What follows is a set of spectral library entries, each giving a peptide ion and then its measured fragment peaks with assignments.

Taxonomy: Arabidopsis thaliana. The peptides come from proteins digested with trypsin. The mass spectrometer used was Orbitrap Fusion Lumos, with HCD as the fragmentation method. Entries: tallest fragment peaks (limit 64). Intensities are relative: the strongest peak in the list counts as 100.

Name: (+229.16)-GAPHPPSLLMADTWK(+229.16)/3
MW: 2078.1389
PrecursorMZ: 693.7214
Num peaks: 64
110.072 5 imm(H)
120.081 12
178.307 22
178.317 6
184.109 6
195.077 5
212.103 42
227.140 5
229.130 14
230.171 12 intact tag
239.114 6
240.098 6
243.109 8
248.181 4
257.125 19
282.677 5
296.675 13 b4++
323.136 7
340.162 51
354.142 8
357.189 21
358.230 14 b2
371.168 12
376.277 30 y1
395.230 7 int(PPSL)
424.230 4
433.297 5
434.168 31
437.246 7 b7++
450.210 9
451.194 48
453.246 5
455.283 5 b3
468.221 100
470.272 5
475.346 5
479.788 9
484.780 8 b8-H2O++
493.786 11 b8++
508.314 6 int(PPSLL)
536.331 9
550.328 15 b9++
562.355 11 y2
564.279 8
564.346 18 a4
576.656 7
578.350 5
581.305 17
592.341 55 b4
600.334 5
615.848 7 b10++
638.029 4
651.368 4 b11++
663.404 28 y3
744.411 14 y11++
744.912 14 y11++ 13C
778.430 19 y4
787.439 4
849.468 17 y5
864.477 5
899.997 5
956.538 5
980.505 13 y6
1093.590 8 y7
ID confidence: 0.99

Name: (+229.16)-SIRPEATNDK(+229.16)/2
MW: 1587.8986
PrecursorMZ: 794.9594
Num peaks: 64
134.847 3
176.160 4
178.309 20
188.160 4
230.170 71 intact tag
248.181 7
301.093 11
313.243 3
317.203 12 b1
376.276 79 y1
402.292 5 a2
430.287 11 b2
447.314 5
478.279 4
491.303 5 y2
541.368 4
544.367 23
548.267 4
569.361 14 b3-NH3
580.320 4 y8++
586.388 21 b3
587.380 5
605.347 7 y3
607.323 11 b9++
616.329 6
706.395 7 y4
707.883 7
716.393 8
717.899 5
764.941 10
772.947 13
777.434 22 y5
784.488 5 a5
785.951 29 precursor-H2O++
786.361 3
786.446 100 precursor-NH3++
812.484 21 b5
866.492 4 b6-NH3
883.519 4 b6
1001.599 5
1003.527 34 y7
1057.511 3
1098.610 6 b8
1099.595 3
1115.631 4
1116.623 5
1141.651 9
1196.614 16 b9-NH3
1212.639 4
1213.638 89 b9
1231.650 38
1359.740 12
1370.734 4
1372.751 5
1387.756 4
1396.726 3
1397.755 4
1398.739 3
1413.756 14
1414.759 22
1416.765 17
1430.781 37
1431.781 79
1434.787 50
ID confidence: 0.99

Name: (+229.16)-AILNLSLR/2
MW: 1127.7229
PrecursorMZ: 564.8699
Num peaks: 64
110.071 10
120.080 21
136.075 34
158.092 11 y1-NH3
175.119 67 y1
178.307 51
178.317 17
199.107 14
201.123 10
227.102 20
230.170 96 intact tag
248.181 10
253.155 8
256.129 9
271.176 13 y2-NH3
273.212 15 a1
281.150 14
301.207 26 b1
333.216 9
358.208 9 y3-NH3
361.211 24
376.276 51
386.297 9 a2
404.253 20
412.265 8
414.291 24 b2
432.248 70
433.251 76
434.247 48
463.256 13
505.320 8
527.376 20 b3
536.297 14
537.293 22
537.362 9
539.339 12
544.369 10
550.859 18
551.360 28
555.863 15 precursor-H2O++
558.347 20
560.360 46
580.292 9
592.359 21
602.363 10 y5
618.332 13
641.419 62 b4
645.363 10
648.898 8
684.419 10
707.365 9
715.447 22 y6
731.415 18
754.504 31 b5
755.498 12
802.450 23
823.526 22 b6-H2O
828.531 28 y7
841.536 37 b6
899.570 20
936.607 9 b7-H2O
954.615 8 b7
970.606 46
971.607 100
ID confidence: 0.99

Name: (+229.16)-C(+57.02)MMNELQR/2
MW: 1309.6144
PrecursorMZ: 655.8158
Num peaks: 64
110.071 7
158.092 9 y1-NH3
175.119 57 y1
178.308 47
178.317 14
197.128 7
230.066 13
230.170 56 intact tag
243.134 9
248.181 68
268.141 10
286.151 16 y2-NH3
303.178 9 y2
343.151 15
362.206 16 a1
376.275 11
390.201 29 b1
416.262 27 y3
420.766 18
448.188 13
472.193 15
521.242 27 b2
522.733 7
536.650 12
541.830 18
545.322 8
554.975 9
569.317 16
569.654 8
571.261 7
603.659 10
606.352 9
618.334 17
618.668 8
628.372 7
641.353 27
641.688 11
646.810 8 precursor-H2O++
647.305 12 precursor-NH3++
650.024 21
652.282 29 b3
659.349 9 y5
722.396 10
741.458 15
766.326 31 b4
790.389 14 y6
840.525 10
842.479 8
867.371 23 a5
895.368 98 b5
905.477 11
905.982 13
921.429 29 y7
947.406 10
969.570 9
972.544 13
980.456 7 a6
1008.452 30 b6
1064.537 41
1081.457 24
1136.487 14
1138.477 7
1152.497 45
1153.497 100
ID confidence: 0.99

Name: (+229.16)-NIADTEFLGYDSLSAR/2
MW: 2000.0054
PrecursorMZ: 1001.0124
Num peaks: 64
120.081 12 imm(F)
136.076 16 imm(Y)
138.055 36
158.092 10 y1-NH3
168.066 14
175.119 39 y1
178.305 29
178.315 41
186.076 8
188.160 7
204.087 28
230.170 65 intact tag
247.197 7
316.162 9 y3-NH3
316.218 12 a1
333.189 7 y3
344.214 72 b1
376.276 7
429.302 36 a2
434.260 7
457.297 37 b2
473.256 7
515.298 8 y5-H2O
528.335 27 b3
533.305 100 y5
590.318 14
643.362 77 b4
648.330 8 y6
744.408 11 b5
800.453 8
845.452 9 a6
855.443 9 b6-H2O
868.415 15 y8
873.452 35 b6
973.529 7
979.500 7
981.502 9 y9
982.501 11 y9 13C
984.009 12
992.006 10 precursor-H2O++
992.510 32
1011.533 12
1020.519 33 b7
1075.532 21
1100.562 15
1128.565 20 y10
1133.602 18 b8
1190.623 14 b9
1199.624 8
1257.609 11 y11
1358.656 49 y12
1468.714 11 b11
1469.720 14 b11 13C
1473.677 13 y13
1474.685 15 y13 13C
1544.719 21 y14
1545.723 28 y14 13C
1657.800 7 y15
1658.805 11 y15 13C
1772.845 9
1826.867 7
1842.883 7
1843.888 18
1844.888 26
ID confidence: 0.99

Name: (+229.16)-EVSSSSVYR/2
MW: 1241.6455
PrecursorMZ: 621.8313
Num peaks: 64
112.087 5 imm(R-NH3)
116.071 3
136.076 34 imm(Y)
157.109 3 y1-H2O
158.093 10 y1-NH3
175.119 63 y1
175.128 3
176.160 3
178.309 22
188.160 4
206.093 12
230.171 37 intact tag
248.181 5
278.150 3
307.671 4
321.156 30 y2-NH3
331.219 19 a1
338.184 5 y2
342.183 3
359.213 40 b1
376.276 4
385.698 7
394.703 5
420.225 3 y3-NH3
430.195 3
430.287 6 a2
437.252 3 y3
458.282 15 b2
514.320 4
524.284 3 y4
545.313 7 b3
571.372 3
600.818 3
606.826 16
611.318 5 y5
612.826 23 precursor-H2O++
632.347 10 b4
698.347 4 y6
701.368 9 b5-H2O
719.378 14 b5
756.338 5
770.397 3
778.415 9 a6
785.380 28 y7
788.400 30 b6-H2O
806.410 73 b6
847.346 3
859.472 3
866.438 6 y8-H2O
877.483 13 a7
884.448 41 y8
887.469 18 b7-H2O
905.478 35 b7
995.483 4
1013.489 17
1040.543 4
1055.515 4
1067.515 9
1068.521 19
1070.515 5
1071.519 5
1084.526 45
1085.528 100
1116.532 3
ID confidence: 0.99